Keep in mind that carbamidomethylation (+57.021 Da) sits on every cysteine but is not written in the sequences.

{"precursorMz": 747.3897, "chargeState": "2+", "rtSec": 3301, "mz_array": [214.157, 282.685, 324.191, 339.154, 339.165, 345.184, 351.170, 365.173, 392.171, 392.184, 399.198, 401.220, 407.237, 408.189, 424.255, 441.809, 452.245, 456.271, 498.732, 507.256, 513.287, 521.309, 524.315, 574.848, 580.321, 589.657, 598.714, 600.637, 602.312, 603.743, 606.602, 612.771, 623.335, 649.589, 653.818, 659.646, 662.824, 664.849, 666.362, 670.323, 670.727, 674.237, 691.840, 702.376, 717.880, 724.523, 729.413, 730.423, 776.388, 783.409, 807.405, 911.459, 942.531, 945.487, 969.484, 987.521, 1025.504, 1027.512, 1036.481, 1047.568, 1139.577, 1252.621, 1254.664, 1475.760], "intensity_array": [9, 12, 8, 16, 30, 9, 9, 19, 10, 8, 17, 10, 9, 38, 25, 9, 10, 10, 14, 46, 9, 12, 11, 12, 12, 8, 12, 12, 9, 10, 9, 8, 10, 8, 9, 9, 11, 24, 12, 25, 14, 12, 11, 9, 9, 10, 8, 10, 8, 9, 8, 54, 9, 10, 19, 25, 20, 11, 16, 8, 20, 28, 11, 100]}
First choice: QLNINGALYVGGM(+15.99)K
Match probability: 99%
Intensity explained: 32% | From protein: Pikachurin (EGFLAM, A3KN33) | Location: 958-971 | Stretches of unproven order: Q1-L2, N3-I4, G6-A7, G12-K14
Peak annotations: {"a2": 214.157, "b3-NH3": 339.165, "y3": 351.170, "internal NING": 399.198, "y4": 408.189, "b4-NH3": 452.245, "y5": 507.256, "y6": 670.323, "y7": 783.409, "y9": 911.459, "b9": 987.521, "y10": 1025.504, "y12": 1252.621}

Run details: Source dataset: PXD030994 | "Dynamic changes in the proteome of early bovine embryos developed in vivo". Taxon: Bos taurus. Recorded for this sample: strain: Holstein (donor dams); material: pooled embryos; setting: developed in vivo; time: 8-12 cell stage. Proteins were cut into peptides with trypsin. Instrument | timsTOF Pro.